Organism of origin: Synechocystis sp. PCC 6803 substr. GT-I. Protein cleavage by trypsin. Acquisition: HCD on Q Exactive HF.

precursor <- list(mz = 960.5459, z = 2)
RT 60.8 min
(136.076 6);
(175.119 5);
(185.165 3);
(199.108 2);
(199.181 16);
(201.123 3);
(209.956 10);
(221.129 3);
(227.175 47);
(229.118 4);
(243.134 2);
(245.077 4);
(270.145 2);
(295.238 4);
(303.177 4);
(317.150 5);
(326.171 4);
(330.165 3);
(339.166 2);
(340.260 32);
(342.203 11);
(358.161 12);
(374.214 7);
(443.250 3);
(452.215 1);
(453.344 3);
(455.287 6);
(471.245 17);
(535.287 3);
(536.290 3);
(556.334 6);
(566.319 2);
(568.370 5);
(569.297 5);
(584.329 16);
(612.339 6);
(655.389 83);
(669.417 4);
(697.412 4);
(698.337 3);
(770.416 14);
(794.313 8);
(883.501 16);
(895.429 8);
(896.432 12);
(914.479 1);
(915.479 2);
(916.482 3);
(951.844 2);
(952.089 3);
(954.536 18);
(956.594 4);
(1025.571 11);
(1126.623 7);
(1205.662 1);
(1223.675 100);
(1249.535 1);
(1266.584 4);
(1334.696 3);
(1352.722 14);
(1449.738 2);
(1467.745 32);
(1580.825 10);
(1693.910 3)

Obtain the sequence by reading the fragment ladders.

Since the precursor at m/z 960.5459 has charge 2+, its neutral mass is 1919.077 Da.

y series (read from the C-terminus; start 19.018, water plus a proton):
y1 175.119: +156.101 = R
y2 303.177: +128.058 = Q
y3 374.214: +71.037 = A
y ion 655.389: +281.175 = residues not identified by this step
y ion 770.416: +115.027 = D
y ion 883.501: +113.085 = L/I
y ion 954.536: +71.035 = A
y ion 1025.571: +71.035 = A
y ion 1126.623: +101.052 = T
y ion 1223.675: +97.052 = P
y ion 1352.722: +129.047 = E
y ion 1467.745: +115.023 = D
y ion 1580.825: +113.080 = L/I
y ion 1693.910: +113.085 = L/I
Spacing between the final y ion and MH+: 226.17 = perhaps L/I + L/I

Starting from a proton (1.007), the b series reads from the N-terminus:
b2 227.175: +226.168 = perhaps L/I + L/I
b3 340.260: +113.085 = L/I
b4 453.344: +113.084 = L/I
b5 568.370: +115.026 = D
b6 697.412: +129.042 = E

Combined: {226.168}LLDEPTAALD{281.175}AQR. These steps give only the mass of each gap. Any L could be I.

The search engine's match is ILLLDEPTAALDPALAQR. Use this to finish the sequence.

The gap of 226.168 is IL, calculated 226.168.
The gap of 281.175 is PAL, calculated 281.174.
Whole peptide: calculated 1919.073 Da, measured 1919.077.

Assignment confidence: very high
Interpreted peaks: 175.119 [y1+], 303.177 [y2+], 374.214 [y3+], 655.389 [y6+], 770.416 [y7+], 883.501 [y8+], 954.536 [y9+], 1025.571 [y10+], 1126.623 [y11+], 1223.675 [y12+], 612.339 [y12++], 1352.722 [y13+], 1467.745 [y14+], 1580.825 [y15+], 1693.910 [y16+], 227.175 [b2+], 340.260 [b3+], 453.344 [b4+], 568.370 [b5+], 697.412 [b6+], 1205.662 [y12-H2O+], 1334.696 [y13-H2O+], 1449.738 [y14-H2O+], 199.181 [a2+], 669.417 [a6+], 199.108 [internal PT], 201.123 [internal LD-CO], 229.118 [internal LD], 245.077 [internal DE], 270.145 [internal PTA], 326.171 [internal LDP], 342.203 [internal LLD], 358.161 [internal LDE], 455.287 [internal LLLD], 471.245 [internal LLDE], 569.297 [internal PTAALD]